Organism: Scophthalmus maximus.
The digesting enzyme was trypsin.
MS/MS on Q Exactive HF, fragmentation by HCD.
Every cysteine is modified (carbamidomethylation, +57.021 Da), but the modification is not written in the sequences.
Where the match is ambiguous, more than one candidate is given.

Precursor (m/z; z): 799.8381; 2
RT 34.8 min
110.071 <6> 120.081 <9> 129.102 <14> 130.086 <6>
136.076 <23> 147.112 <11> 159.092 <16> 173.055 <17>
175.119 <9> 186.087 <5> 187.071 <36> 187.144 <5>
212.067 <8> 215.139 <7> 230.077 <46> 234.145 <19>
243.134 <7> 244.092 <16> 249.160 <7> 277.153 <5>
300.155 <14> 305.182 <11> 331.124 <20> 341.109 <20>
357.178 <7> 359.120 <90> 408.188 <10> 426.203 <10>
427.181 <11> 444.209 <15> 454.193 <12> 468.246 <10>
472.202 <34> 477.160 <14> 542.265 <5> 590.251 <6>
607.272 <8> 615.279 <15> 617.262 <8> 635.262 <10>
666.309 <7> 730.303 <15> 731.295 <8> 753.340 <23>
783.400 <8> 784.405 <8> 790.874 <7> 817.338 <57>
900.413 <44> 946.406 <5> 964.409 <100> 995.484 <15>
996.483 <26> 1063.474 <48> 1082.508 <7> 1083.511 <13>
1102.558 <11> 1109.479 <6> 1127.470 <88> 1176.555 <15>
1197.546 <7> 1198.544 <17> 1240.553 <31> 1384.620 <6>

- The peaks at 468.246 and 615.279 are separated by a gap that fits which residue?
  Observed difference: 147.033. Matching residue: methionine (M) with oxidation. Residue mass: 147.035.

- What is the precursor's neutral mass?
  The m/z less the proton mass (1.00728), all multiplied by 2, is 1597.662 Da.

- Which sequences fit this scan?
  - DGGELYFSDM[Oxidation]YASK 99%

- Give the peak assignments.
  m/z 120.081: Imm-F
m/z 129.102: y1-H2O
m/z 130.086: y1-NH3
m/z 136.076: Imm-Y
m/z 147.112: y1
m/z 173.055: b2
m/z 187.071: internal GE
m/z 212.067: b3-H2O
m/z 215.139: internal EL-CO
m/z 230.077: b3
m/z 234.145: y2
m/z 243.134: internal EL
m/z 244.092: internal GGE
m/z 249.160: internal LY-CO
m/z 277.153: internal LY
m/z 300.155: internal GEL
m/z 305.182: y3
m/z 331.124: a4
m/z 341.109: b4-H2O
m/z 357.178: internal GGEL
m/z 359.120: b4
m/z 444.209: a5
m/z 454.193: b5-H2O
m/z 468.246: y4
m/z 472.202: b5
m/z 607.272: a6
m/z 615.279: y5
m/z 617.262: b6-H2O
m/z 635.262: b6
m/z 666.309: y6-CH4SO
m/z 730.303: y6
m/z 753.340: y7-CH4SO
m/z 817.338: y7
m/z 900.413: y8-CH4SO
m/z 946.406: y8-H2O
m/z 964.409: y8
m/z 1063.474: y9-CH4SO
m/z 1127.470: y9
m/z 1176.555: y10-CH4SO
m/z 1240.553: y10

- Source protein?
  Arsenite methyltransferase (zgc:153372, A0A2U9B5N3), residues 177 to 190 (not unique: other genes encoding it, 1).